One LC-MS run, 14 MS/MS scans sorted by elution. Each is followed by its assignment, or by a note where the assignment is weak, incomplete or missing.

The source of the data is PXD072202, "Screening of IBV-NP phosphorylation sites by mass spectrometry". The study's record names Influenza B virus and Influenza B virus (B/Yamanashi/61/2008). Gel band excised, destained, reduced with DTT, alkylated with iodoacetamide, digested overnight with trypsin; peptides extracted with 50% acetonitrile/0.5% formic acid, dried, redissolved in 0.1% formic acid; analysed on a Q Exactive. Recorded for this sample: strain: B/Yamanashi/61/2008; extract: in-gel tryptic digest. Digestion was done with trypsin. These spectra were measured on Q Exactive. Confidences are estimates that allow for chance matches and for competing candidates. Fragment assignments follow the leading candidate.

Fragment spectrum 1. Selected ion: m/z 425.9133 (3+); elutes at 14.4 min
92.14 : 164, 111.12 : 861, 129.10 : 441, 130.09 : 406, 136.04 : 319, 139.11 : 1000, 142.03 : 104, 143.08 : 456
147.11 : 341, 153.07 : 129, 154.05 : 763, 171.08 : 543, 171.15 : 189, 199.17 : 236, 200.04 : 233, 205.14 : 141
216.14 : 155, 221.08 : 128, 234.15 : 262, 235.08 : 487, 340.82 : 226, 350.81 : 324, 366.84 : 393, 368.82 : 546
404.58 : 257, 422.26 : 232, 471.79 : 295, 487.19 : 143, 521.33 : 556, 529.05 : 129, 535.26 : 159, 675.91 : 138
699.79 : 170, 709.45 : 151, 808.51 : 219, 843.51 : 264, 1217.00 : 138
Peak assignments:
147.11,y1
234.15,y2
843.51,y8
422.26,y8(2+)
471.79,y9(2+)
521.33,y10(2+)
235.08,b2
129.10,y1-H2O
130.09,y1-NH3
216.14,y2-H2O
171.08,b2-CH4SO
404.58,precursor-CH4SO(3+)
Best candidate: SM[Oxidation]VVVRPSVASK (90%)
Mods: oxidation on M2
Taxon: Influenza B

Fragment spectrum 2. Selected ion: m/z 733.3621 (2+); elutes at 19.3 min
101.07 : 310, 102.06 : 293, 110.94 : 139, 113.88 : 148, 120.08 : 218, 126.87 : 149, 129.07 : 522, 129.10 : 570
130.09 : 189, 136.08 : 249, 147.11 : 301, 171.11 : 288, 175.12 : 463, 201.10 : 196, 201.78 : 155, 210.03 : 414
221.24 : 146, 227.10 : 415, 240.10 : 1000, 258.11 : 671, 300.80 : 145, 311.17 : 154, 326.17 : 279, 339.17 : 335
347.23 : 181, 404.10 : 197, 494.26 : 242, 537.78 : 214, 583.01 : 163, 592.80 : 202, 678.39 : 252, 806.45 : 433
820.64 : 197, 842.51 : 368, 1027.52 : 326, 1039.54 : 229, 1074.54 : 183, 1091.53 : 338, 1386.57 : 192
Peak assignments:
147.11,y1
347.23,y3
494.26,y4
678.39,y6
806.45,y8
258.11,b2
129.10,y1-H2O
130.09,y1-NH3
1091.53,y11-H2O
240.10,b2-H2O
339.17,b3-H2O
102.06,a1
101.07,Imm-Q
Best candidate: EQVDGMGAALM[Oxidation]SIK (90%)
Mods: oxidation on M11
Taxon: Influenza B

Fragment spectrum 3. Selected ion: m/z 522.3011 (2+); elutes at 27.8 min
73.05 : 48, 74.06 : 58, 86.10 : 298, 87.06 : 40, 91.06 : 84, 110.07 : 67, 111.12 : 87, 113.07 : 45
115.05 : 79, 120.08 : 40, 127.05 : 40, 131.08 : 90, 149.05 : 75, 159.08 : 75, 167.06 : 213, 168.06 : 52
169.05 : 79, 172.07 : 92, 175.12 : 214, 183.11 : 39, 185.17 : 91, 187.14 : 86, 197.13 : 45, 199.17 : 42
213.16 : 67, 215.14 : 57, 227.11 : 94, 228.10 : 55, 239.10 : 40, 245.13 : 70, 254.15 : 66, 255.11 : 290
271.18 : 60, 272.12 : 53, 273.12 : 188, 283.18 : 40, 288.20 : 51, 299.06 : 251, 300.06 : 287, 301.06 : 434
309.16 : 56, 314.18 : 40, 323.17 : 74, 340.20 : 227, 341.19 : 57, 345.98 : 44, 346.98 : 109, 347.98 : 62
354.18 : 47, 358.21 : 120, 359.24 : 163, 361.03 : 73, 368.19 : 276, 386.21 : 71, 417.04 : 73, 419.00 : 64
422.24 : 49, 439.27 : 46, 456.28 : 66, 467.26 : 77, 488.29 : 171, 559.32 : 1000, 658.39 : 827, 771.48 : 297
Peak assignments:
175.12,y1
288.20,y2
359.24,y3
488.29,y4
559.32,y5
658.39,y6
771.48,y7
115.05,b2
172.07,b3
273.12,b4
386.21,b5
271.18,y2-NH3
456.28,y9-H2O(2+)
255.11,b4-H2O
368.19,b5-H2O
467.26,b6-H2O
87.06,a2
245.13,a4
358.21,a5
131.08,internal GT-CO
159.08,internal GT
185.17,internal LV-CO
187.14,internal TL-CO
197.13,internal TL-H2O
213.16,internal LV
215.14,internal TL
272.12,internal AEA
74.06,Imm-T
86.10,Imm-L/I
Best candidate: GGGTLVAEAIR (99%)
Mods: none
Taxon: Influenza B

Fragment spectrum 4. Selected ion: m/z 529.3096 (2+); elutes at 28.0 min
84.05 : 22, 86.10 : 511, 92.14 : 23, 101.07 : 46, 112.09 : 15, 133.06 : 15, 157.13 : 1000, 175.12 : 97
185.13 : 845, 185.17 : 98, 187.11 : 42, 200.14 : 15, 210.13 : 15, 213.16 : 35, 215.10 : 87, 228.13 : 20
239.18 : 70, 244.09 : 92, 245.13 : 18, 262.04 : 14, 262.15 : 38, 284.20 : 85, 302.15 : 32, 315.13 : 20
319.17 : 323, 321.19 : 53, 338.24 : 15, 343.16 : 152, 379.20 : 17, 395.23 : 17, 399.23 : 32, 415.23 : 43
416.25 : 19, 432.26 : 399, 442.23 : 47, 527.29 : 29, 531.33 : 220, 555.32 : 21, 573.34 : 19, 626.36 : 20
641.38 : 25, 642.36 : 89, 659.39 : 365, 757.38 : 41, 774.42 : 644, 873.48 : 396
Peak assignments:
175.12,y1
262.15,y2
319.17,y3
432.26,y4
531.33,y5
659.39,y6
774.42,y7
873.48,y8
185.13,b2
284.20,b3
399.23,b4
527.29,b5
626.36,b6
245.13,y2-NH3
302.15,y3-NH3
415.23,y4-NH3
641.38,y6-H2O
642.36,y6-NH3
321.19,y6-H2O(2+)
757.38,y7-NH3
379.20,y7-NH3(2+)
157.13,a2
185.17,internal LV-CO
187.11,internal VD-CO
213.16,internal LV
215.10,internal VD
244.09,internal DQ
343.16,internal VDQ
442.23,internal VDQV
84.05,Imm-Q-NH3
86.10,Imm-L/I
101.07,Imm-Q
112.09,Imm-R-NH3
Best candidate: ALVDQVIGSR (99%)
Mods: none
Taxon: Influenza B

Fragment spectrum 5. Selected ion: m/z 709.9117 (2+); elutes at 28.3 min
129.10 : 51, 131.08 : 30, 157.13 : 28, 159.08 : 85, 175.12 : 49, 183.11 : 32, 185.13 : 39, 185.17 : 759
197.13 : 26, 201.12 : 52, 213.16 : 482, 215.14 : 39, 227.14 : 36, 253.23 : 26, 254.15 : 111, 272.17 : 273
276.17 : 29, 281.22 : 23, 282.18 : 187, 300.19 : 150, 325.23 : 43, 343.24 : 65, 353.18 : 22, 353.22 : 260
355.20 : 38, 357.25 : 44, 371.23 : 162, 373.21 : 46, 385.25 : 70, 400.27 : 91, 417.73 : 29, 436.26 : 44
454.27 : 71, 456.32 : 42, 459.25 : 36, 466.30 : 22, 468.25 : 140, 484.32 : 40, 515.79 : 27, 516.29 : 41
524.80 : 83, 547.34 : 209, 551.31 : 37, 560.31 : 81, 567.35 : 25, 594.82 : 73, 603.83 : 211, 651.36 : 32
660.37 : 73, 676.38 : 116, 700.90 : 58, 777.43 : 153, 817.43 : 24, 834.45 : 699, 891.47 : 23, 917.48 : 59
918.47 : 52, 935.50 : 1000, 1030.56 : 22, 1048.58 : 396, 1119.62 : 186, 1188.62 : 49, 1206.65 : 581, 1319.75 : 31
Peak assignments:
175.12,y1
272.17,y2
400.27,y3
547.34,y4
676.38,y5
777.43,y6
834.45,y7
417.73,y7(2+)
935.50,y8
468.25,y8(2+)
1048.58,y9
524.80,y9(2+)
1119.62,y10
560.31,y10(2+)
1206.65,y11
603.83,y11(2+)
1319.75,y12
660.37,y12(2+)
213.16,b2
300.19,b3
371.23,b4
484.32,b5
817.43,y7-NH3
917.48,y8-H2O
918.47,y8-NH3
459.25,y8-H2O(2+)
1030.56,y9-H2O
515.79,y9-H2O(2+)
551.31,y10-H2O(2+)
594.82,y11-H2O(2+)
651.36,y12-H2O(2+)
282.18,b3-H2O
353.22,b4-H2O
466.30,b5-H2O
567.35,b6-H2O
185.17,a2
343.24,a4
456.32,a5
700.90,precursor-H2O(2+)
131.08,internal SA-CO
157.13,internal AL-CO
159.08,internal SA
183.11,internal LS-H2O
185.13,internal AL
197.13,internal LT-H2O
201.12,internal LS
215.14,internal LT
276.17,internal FK
373.21,internal SALT
385.25,internal LSAL
Best candidate: VLSALTGTEFKPR (99%)
Mods: none
Taxon: Influenza B

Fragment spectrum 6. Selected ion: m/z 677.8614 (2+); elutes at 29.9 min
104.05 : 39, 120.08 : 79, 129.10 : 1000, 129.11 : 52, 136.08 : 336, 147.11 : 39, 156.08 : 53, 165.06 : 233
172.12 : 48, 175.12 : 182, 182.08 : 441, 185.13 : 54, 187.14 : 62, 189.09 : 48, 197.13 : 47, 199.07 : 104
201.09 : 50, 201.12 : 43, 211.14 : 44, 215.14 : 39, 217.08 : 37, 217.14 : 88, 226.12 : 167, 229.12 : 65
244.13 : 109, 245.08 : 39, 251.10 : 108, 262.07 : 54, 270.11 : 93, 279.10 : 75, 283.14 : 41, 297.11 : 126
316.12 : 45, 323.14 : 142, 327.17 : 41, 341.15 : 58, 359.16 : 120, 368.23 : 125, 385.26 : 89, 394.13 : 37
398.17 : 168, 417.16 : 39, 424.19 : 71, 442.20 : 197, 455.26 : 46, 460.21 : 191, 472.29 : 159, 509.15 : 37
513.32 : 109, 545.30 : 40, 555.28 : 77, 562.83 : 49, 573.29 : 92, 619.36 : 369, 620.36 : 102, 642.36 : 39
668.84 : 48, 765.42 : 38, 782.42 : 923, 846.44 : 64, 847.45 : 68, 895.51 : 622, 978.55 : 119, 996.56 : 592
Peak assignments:
175.12,y1
385.26,y3
472.29,y4
619.36,y5
782.42,y6
895.51,y7
996.56,y8
562.83,y9(2+)
359.16,b3
460.21,b4
573.29,b5
368.23,y3-NH3
455.26,y4-NH3
978.55,y8-H2O
341.15,b3-H2O
442.20,b4-H2O
555.28,b5-H2O
668.84,precursor-H2O(2+)
187.14,internal TI-CO
197.13,internal TI-H2O
211.14,internal PI
215.14,internal TI
244.13,internal DK
398.17,internal YFS
120.08,Imm-F
129.11,Imm-R
136.08,Imm-Y
Best candidate: DDKTIYFSPIR (50%); alternatively DDKTIYFSPLR (50%)

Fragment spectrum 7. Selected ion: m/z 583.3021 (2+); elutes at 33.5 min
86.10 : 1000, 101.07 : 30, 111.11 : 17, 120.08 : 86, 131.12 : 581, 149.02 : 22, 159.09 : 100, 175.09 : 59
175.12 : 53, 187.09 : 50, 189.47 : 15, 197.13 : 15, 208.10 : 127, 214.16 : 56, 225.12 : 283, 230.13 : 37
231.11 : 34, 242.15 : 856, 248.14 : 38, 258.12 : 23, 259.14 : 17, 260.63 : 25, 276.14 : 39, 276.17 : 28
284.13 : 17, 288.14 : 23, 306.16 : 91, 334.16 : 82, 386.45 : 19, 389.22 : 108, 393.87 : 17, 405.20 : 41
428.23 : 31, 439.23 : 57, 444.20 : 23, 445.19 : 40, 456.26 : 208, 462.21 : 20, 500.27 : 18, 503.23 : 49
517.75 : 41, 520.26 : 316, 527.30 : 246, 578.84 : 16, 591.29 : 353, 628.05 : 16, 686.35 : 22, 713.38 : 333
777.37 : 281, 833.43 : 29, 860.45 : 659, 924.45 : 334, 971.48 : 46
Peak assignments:
175.12,y1
276.17,y2
520.26,y4
260.63,y4(2+)
591.29,y5
777.37,y6
924.45,y7
242.15,b2
389.22,b3
259.14,y2-NH3
405.20,y3-H2O
456.26,y4-CH4SO
503.23,y4-NH3
527.30,y5-CH4SO
713.38,y6-CH4SO
860.45,y7-CH4SO
517.75,y8-H2O(2+)
225.12,b2-NH3
214.16,a2
230.13,internal WA-CO
248.14,internal QF-CO
258.12,internal WA
276.14,internal QF
306.16,internal FW-CO
334.16,internal FW
462.21,internal QFW
86.10,Imm-L/I
101.07,Imm-Q
120.08,Imm-F
159.09,Imm-W
Best candidate: LQFWAPM[Oxidation]TR (99%)
Mods: oxidation on M7
Taxon: Influenza B

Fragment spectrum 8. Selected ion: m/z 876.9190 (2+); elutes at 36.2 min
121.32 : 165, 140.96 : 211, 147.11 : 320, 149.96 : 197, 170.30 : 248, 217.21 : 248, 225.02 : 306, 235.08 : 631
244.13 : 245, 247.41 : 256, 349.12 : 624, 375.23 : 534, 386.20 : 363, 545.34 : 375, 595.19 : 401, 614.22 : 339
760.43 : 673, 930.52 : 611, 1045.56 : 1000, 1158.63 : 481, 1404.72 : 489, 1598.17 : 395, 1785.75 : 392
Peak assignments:
147.11,y1
375.23,y3
545.34,y5
760.43,y7
930.52,y9
1045.56,y10
1158.63,y11
1404.72,y13
235.08,b2
349.12,b3
595.19,b5
244.13,y2-H2O
386.20,internal GINT
Best candidate: M[Oxidation]SNMDIDGINTGIIDK (99%)
Mods: oxidation on M1
Taxon: Influenza B

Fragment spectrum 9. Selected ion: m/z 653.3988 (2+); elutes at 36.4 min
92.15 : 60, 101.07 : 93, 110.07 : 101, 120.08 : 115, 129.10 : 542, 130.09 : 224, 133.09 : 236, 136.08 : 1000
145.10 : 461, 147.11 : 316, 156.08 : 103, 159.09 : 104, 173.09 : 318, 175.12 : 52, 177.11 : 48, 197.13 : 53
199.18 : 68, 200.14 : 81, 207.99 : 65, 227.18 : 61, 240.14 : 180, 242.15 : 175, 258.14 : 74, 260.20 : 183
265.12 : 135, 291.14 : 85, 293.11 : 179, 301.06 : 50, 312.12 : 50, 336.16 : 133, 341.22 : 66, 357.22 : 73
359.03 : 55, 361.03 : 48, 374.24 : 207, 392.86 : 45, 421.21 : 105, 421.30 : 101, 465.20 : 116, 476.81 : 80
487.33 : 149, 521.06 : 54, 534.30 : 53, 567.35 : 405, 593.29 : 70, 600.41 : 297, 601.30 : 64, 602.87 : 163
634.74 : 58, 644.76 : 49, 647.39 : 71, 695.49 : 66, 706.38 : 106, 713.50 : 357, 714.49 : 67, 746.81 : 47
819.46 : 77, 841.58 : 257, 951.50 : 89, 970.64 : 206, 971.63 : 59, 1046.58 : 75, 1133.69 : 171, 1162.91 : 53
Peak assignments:
147.11,y1
260.20,y2
374.24,y3
487.33,y4
600.41,y5
713.50,y6
841.58,y7
421.30,y7(2+)
970.64,y8
1133.69,y9
567.35,y9(2+)
602.87,y10(2+)
173.09,b2
336.16,b3
465.20,b4
593.29,b5
706.38,b6
819.46,b7
129.10,y1-H2O
130.09,y1-NH3
357.22,y3-NH3
476.81,y8-H2O(2+)
145.10,a2
199.18,internal IL-CO
227.18,internal IL
240.14,internal EK-H2O
258.14,internal EK
265.12,internal YE-CO
293.11,internal YE
341.22,internal LLN
421.21,internal YEK
534.30,internal YEKI
136.08,Imm-Y
Best candidate: TAYEKILLNLK (99%)
Mods: none
Taxon: Influenza B

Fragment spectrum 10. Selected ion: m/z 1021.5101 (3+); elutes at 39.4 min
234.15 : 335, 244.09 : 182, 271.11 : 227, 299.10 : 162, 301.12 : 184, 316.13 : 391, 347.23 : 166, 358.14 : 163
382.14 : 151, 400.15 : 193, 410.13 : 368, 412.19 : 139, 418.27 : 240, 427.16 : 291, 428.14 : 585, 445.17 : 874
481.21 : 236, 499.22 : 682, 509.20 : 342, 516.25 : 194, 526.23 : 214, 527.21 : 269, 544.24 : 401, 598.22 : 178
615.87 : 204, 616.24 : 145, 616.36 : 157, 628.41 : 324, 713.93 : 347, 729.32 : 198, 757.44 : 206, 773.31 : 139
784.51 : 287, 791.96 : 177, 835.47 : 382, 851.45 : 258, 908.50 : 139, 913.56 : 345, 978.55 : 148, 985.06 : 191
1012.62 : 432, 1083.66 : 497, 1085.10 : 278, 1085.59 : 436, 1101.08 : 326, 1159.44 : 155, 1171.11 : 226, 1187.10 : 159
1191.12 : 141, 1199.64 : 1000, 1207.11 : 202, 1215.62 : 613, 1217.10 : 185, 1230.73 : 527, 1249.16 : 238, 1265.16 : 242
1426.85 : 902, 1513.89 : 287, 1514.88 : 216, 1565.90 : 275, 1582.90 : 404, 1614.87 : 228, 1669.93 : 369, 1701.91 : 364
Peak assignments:
234.15,y2
347.23,y3
418.27,y4
628.41,y6
784.51,y7
913.56,y8
1012.62,y9
1083.66,y10
1230.73,y11
615.87,y11(2+)
1426.85,y13
713.93,y13(2+)
1513.89,y14
757.44,y14(2+)
316.13,b4
445.17,b5
544.24,b6
299.10,b4-NH3
427.16,b5-H2O
428.14,b5-NH3
526.23,b6-H2O
527.21,b6-NH3
516.25,a6
244.09,internal NE
301.12,internal GNE
358.14,internal GGNE
Best candidate: SGGNEVSGDGGSGQISC[Carbamidomethyl]SPVFAVERPIALSK (90%)
Mods: carbamidomethylation on C17
Taxon: Influenza B

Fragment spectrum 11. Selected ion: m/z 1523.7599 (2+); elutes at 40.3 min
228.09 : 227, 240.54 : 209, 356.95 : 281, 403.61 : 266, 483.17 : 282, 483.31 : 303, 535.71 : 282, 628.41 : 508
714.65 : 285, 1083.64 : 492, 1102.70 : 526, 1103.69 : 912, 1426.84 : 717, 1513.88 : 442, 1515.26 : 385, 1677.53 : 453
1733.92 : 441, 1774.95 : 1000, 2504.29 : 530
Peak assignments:
628.41,y6
1083.64,y10
1426.84,y13
1513.88,y14
1515.26,precursor-NH3(2+)
Best candidate: SGGNEIGGDGGSGQISC[Carbamidomethyl]SPVFAVERPIALSK (60%); alternatively anything else (40%)

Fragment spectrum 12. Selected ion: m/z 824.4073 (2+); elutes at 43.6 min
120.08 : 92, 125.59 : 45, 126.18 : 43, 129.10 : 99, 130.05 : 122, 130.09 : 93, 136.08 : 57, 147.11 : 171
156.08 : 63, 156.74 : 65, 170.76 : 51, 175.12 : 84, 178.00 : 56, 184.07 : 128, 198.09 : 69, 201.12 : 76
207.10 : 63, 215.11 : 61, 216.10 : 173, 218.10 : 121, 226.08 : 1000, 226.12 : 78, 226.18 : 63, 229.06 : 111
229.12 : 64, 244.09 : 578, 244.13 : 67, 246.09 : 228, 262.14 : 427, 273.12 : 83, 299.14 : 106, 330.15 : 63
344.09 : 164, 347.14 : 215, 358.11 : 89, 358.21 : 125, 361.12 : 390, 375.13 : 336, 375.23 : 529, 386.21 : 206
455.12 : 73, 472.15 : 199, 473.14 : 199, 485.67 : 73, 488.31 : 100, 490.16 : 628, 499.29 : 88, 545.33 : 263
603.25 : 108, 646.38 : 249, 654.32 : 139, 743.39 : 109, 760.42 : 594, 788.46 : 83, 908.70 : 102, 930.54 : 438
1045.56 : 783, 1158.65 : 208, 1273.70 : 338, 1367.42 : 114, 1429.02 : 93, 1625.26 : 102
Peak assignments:
147.11,y1
262.14,y2
375.23,y3
488.31,y4
545.33,y5
646.38,y6
760.42,y7
930.54,y9
1045.56,y10
1158.65,y11
130.05,b1
244.09,b2
375.13,b3
490.16,b4
603.25,b5
129.10,y1-H2O
130.09,y1-NH3
244.13,y2-H2O
743.39,y7-NH3
226.08,b2-H2O
358.11,b3-NH3
472.15,b4-H2O
473.14,b4-NH3
216.10,a2
347.14,a3
201.12,internal DI-CO
218.10,internal NM-CO
229.12,internal DI
246.09,internal NM
361.12,internal NMD
386.21,internal GINT
Best candidate: [Acetyl]-SNMDIDGINTGIIDK (99%)
Mods: acetylation on the N-terminus
Taxon: Influenza B

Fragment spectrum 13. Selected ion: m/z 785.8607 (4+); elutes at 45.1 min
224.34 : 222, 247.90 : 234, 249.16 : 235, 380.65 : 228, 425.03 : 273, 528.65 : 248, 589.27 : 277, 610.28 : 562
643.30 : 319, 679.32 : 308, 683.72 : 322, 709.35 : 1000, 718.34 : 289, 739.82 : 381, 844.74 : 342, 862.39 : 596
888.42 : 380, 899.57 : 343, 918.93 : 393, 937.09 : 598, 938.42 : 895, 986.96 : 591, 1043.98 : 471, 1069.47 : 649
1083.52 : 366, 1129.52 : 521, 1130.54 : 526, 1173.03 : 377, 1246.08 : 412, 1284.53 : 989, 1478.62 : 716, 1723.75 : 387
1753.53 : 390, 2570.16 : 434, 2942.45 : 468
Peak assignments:
610.28,y4
709.35,y5
938.42,y7
1069.47,y8
1284.53,y10
1478.62,y12
739.82,y12(2+)
986.96,y16(2+)
1043.98,y17(2+)
1246.08,y21(2+)
888.42,y23(3+)
Best candidate: TTMGSDGFSGLNHIMIGHSQMNDVC[Carbamidomethyl]FQR (90%)
Mods: carbamidomethylation on C25
Taxon: Influenza B

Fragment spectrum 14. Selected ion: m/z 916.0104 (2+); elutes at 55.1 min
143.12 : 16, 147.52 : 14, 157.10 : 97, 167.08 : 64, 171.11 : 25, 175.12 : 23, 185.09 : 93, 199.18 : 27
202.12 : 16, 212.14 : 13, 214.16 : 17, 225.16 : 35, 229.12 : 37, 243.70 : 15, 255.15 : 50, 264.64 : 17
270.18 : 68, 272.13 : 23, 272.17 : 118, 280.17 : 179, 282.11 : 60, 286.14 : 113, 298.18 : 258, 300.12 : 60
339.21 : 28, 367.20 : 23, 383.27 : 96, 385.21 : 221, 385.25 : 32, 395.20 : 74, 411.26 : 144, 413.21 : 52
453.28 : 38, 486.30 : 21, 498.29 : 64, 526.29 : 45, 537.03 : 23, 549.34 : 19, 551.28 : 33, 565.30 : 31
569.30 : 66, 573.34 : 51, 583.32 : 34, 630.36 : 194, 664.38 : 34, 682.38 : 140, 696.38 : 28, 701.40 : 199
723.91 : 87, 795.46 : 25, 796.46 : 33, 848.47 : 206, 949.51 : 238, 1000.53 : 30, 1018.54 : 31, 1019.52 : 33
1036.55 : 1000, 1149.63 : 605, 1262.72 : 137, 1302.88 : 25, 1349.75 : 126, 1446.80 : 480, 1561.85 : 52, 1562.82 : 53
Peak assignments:
175.12,y1
272.17,y2
385.25,y3
486.30,y4
573.34,y5
630.36,y6
701.40,y7
848.47,y8
949.51,y9
1036.55,y10
1149.63,y11
1262.72,y12
1349.75,y13
1446.80,y14
723.91,y14(2+)
1561.85,y15
157.10,b2
270.18,b3
385.21,b4
569.30,b6
682.38,b7
795.46,b8
255.15,y2-NH3
1018.54,y10-H2O
1019.52,y10-NH3
367.20,b4-H2O
551.28,b6-H2O
664.38,b7-H2O
143.12,internal GL-CO
167.08,internal PS-H2O
171.11,internal GL
185.09,internal PS
229.12,internal LD
280.17,internal PSL-H2O
282.11,internal DPS-H2O
286.14,internal GLD
298.18,internal PSL
300.12,internal DPS
411.26,internal PSLI
413.21,internal LDPS
498.29,internal PSLIS
Best candidate: VGLDPSLISTFAGSTIPR (50%); alternatively VGLDPSLISTFAGSTLPR (50%)